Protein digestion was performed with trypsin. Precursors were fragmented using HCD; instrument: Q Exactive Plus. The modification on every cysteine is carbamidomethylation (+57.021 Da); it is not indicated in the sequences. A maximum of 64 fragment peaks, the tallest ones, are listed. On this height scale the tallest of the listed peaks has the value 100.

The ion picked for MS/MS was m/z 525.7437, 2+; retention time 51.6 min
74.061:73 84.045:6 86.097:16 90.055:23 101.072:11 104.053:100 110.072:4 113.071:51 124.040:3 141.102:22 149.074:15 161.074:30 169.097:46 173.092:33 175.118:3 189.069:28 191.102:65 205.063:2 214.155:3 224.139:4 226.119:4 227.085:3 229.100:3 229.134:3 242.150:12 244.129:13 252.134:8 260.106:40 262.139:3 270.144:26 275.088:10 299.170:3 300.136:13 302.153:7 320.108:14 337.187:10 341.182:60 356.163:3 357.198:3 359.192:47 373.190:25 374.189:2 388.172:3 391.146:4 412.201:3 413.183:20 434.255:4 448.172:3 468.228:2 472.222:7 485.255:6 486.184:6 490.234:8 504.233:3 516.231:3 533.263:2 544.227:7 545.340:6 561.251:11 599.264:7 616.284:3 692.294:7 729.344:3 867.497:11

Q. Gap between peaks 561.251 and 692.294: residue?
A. The gap amounts to 131.043; the matching residue is methionine (M) at residue mass 131.040.

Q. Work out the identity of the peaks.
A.
mz,ion
90.055,y1 +A
191.102,y2 +T
262.139,y3 +A
359.192,y4 +P
490.234,y5 +M
189.069,b2 +GM
320.108,b3 +M
448.172,b4 +Q
561.251,b5 +L
692.294,b6 +M
173.092,y2-H2O
244.129,y3-H2O
341.182,y4-H2O
472.222,y5-H2O
544.227,b5-NH3
161.074,a2
141.102,internal-PA-CO
169.097,internal-PA
214.155,internal-QL-CO
229.100,internal-MP
242.150,internal-QL
252.134,internal-PAT-H2O
260.106,internal-MQ
270.144,internal-PAT
300.136,internal-MPA
373.190,internal-MQL
391.146,internal-MMQ
504.233,internal-MMQL
74.061,immonium T
84.045,immonium Q-NH3
86.097,immonium L/I
101.072,immonium Q
104.053,immonium M

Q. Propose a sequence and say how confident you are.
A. GMMQLMPATA - high